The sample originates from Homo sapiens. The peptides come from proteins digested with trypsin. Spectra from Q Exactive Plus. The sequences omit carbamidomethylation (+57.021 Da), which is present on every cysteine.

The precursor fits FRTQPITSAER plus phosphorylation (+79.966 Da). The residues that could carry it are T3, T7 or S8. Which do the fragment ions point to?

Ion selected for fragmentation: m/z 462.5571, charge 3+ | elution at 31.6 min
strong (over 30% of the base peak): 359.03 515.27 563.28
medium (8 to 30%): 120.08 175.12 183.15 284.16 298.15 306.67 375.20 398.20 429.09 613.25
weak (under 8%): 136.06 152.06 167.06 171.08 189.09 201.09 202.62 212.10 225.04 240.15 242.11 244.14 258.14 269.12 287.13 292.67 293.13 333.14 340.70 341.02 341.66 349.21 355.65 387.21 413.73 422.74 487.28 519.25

The ion evidence from b5^2 at 355.65, y5 at 563.28 and b4 at 613.25 matches a modified T3 and not a modification on T7. Modification at T3 explains b5^2 at 355.65, y5 at 563.28 and b4 at 613.25; modification at S8 does not. site: T3 | peptide: FRT(ph)QPITSAER.

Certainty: 0.99
Fragment ions: 563.28 y5 | 515.27 b4-H3PO4 | 175.12 y1 | 613.25 b4 | 306.67 b5-H3PO4^2 | 120.08 F immonium | 375.20 y3 | 387.21 y7^2 | 413.73 b7-H3PO4^2 | 258.14 b4-H3PO4^2 | 355.65 b5^2 | 201.09 AE internal | 287.13 y2-NH3 | 189.09 TS internal | 171.08 TS-H2O internal